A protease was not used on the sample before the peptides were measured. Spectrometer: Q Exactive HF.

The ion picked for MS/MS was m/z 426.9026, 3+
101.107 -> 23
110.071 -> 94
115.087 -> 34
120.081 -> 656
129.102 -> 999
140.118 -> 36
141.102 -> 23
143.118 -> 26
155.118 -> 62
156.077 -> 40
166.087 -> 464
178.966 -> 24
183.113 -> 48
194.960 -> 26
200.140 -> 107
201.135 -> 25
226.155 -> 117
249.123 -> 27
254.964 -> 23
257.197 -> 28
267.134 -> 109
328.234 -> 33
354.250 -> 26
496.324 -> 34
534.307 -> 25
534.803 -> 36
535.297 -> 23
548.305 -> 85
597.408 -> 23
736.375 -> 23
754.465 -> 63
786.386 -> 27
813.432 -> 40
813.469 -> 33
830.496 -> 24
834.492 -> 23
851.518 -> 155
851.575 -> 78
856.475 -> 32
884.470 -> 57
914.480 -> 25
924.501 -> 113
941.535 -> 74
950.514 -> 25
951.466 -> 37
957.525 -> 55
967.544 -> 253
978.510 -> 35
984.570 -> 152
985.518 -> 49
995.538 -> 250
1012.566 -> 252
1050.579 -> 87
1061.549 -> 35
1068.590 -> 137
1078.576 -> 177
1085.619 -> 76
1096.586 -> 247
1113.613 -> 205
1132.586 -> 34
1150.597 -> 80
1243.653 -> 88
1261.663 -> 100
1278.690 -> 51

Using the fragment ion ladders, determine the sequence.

The neutral mass calculated from the precursor m/z 426.9026 and charge 3+ is 1277.686 Da.

y series | from C-terminus | start H2O + H+ (19.018):
y1 166.087: +147.069 = F
y2 267.134: +101.047 = T
y 736.375: +469.241 = a gap, left open
y 951.466: +215.091 = tentatively N + T, or Q + S, order unknown
y 1150.597: +199.131 = tentatively A + K, order unknown
Last y -> MH+ (whole peptide): 128.10 = K

b ions in order from the N-terminus, measured from a proton (1.007):
b2 200.140: +199.133 = tentatively A + K, order unknown
b3 328.234: +128.094 = K
b 813.469: +485.235 = a gap, left open
b 941.535: +128.066 = Q
b 1012.566: +71.031 = A
b 1113.613: +101.047 = T
MH+ - H2O - last b ion: 147.07 = F

The complement of y 1150.597 lies 71.04 from b 200.140: A
The complement of y 736.375 lies 270.14 from b 813.469: tentatively N + R, order unknown

The steps fix KAK<215.091><270.14>QATF, where a mass stands for residues that they leave open.

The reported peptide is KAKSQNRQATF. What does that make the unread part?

Gap 215.091 -> SQ (215.091)
Gap 270.14 -> NR (270.144)
Calculated mass 1277.684 Da; observed 1277.686 Da.

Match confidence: 0.99
Peak assignments: 120.081 (imm(F)); 166.087 (y1); 1012.566 (b9); 995.538 (b9-NH3); 1096.586 (b10-NH3); 1113.613 (b10); 984.570 (a9); 924.501 (b8-NH3); 267.134 (y2); 200.140 (b2); 548.305 (b10-H2O^2); 1150.597 (y10); 1085.619 (a10); 941.535 (b8); 1278.690 (prec); 183.113 (b2-NH3); 951.466 (y8); 1061.549 (y9-H2O); 1132.586 (y10-H2O); 813.469 (b7); 328.234 (b3); 249.123 (y2-H2O); 736.375 (y6); 101.107 (a1)